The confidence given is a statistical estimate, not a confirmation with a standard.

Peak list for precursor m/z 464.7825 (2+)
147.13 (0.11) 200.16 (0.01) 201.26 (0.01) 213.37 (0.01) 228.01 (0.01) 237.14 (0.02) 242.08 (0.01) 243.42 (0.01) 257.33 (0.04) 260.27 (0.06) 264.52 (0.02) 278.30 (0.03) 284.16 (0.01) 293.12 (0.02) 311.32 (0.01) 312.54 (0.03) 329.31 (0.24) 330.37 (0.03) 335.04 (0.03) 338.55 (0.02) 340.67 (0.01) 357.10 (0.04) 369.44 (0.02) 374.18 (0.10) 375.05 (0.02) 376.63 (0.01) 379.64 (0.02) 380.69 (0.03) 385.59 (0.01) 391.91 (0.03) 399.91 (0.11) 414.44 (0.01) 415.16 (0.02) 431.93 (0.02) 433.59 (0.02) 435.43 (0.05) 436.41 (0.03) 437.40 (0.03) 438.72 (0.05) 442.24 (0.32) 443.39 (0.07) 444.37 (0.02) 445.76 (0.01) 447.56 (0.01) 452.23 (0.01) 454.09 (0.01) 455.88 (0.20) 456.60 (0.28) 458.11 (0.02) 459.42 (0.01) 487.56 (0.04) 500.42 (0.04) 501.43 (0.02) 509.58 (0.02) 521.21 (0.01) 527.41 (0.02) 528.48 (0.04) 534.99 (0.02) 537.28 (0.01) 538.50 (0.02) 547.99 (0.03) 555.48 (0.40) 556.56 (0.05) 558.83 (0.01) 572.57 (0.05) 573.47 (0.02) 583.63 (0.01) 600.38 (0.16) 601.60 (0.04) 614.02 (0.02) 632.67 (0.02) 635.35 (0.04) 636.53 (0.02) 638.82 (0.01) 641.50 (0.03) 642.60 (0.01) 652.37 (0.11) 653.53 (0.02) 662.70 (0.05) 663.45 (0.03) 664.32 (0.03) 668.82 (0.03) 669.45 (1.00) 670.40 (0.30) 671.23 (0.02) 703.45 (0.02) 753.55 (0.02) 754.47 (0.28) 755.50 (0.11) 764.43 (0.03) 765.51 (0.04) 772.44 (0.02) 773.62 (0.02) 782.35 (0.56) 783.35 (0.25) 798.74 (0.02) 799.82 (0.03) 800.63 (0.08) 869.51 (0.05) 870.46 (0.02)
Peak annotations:
147.13	y(1)
260.27	y(2)
374.18	y(3)
600.38	y(5)
772.44	y(7)
329.31	b(3)
442.24	b(4)
555.48	b(5)
669.45	b(6)
782.35	b(7)
652.37	b(6)-NH3
764.43	b(7)-H2O
765.51	b(7)-NH3
754.47	y(7)-H2O or a(7)
455.88	p-H2O²⁺
456.60	p-NH3²⁺
375.05	y(3) M+1
443.39	b(4) M+1
556.56	b(5) M+1
653.53	b(6)-NH3 M+1
670.40	b(6) M+1
783.35	b(7) M+1
Candidate: RGDLINIK (confidence 0.99)
Theoretical neutral mass: 927.5502 Da; Precursor mass error: +0.3 ppm; Bond coverage: 6 of 7; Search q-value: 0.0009; Observed mass: 927.550 Da; Residues whose order the peaks leave open: G2-D3

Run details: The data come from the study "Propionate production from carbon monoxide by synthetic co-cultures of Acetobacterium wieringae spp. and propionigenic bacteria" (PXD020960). The study covers Acetobacterium wieringae and Anaerotignum neopropionicum DSM 3847. The sample: strain: Acetobacterium wieringae strain JM + Anaerotignum neopropionicum DSM 3847; material: cell pellet; treatment: carbon monoxide with 20 mM acetate; medium: basal medium with 1 mM formate, 0.1 g/L yeast extract, 20 mM acetate, CO/N2/CO2 (50:30:20) headspace; time: day 4; extract: SDS lysate, in-gel trypsin digest; fraction: gel slice 1. Proteolysis: trypsin. Fragmentation by CID; spectra measured on LTQ Orbitrap. Expect fragment mass errors of up to 0.5 m/z.